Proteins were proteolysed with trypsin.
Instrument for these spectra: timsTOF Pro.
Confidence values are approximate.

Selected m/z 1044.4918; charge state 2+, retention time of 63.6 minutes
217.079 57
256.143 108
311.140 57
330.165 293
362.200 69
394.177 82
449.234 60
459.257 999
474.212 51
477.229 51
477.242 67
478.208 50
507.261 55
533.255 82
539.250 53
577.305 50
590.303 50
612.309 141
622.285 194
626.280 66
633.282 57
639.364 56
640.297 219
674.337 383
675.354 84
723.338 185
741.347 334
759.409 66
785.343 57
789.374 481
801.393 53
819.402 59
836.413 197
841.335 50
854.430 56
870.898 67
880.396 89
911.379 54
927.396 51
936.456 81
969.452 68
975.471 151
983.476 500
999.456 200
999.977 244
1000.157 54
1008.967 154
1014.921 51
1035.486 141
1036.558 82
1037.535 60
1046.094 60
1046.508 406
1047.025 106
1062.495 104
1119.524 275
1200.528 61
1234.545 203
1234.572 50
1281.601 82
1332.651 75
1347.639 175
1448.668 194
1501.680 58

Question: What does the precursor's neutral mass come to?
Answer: 2086.969 Da, calculated as (m/z − 1.00728) × 2.

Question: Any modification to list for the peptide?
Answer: Yes. To be listed: deamidation on N8.

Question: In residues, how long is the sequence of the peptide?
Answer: The peptide has 19 residues.

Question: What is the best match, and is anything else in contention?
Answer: SELFYTLN[Deamidated]GSSVDSQPQSK
Reliability: 99%
Could also be: none close

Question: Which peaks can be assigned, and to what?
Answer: 362.200 y3+ | 459.257 y4+ | 674.337 y6+ | 789.374 y7+ | 975.471 y9+ | 1062.495 y10+ | 1119.524 y11+ | 1234.545 y12+ | 1347.639 y13+ | 1448.668 y14+ | 936.456 y17++ | 217.079 b2+ | 330.165 b3+ | 477.229 b4+ | 640.297 b5+ | 741.347 b6+ | 854.430 b7+ | 969.452 b8+ | 1200.528 b11+ | 1501.680 b14+ | 870.898 y16-H2O++ | 622.285 b5-H2O+ | 723.338 b6-H2O+ | 836.413 b7-H2O+ | 1281.601 b12-H2O+ | 449.234 a4+ | 1035.486 precursor-H2O++ | 311.140 int FY

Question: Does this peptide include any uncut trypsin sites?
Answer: No, none.

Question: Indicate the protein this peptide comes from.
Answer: Ubiquitin carboxyl-terminal hydrolase CYLD (CYLD, Q9NQC7), residues 352 to 370.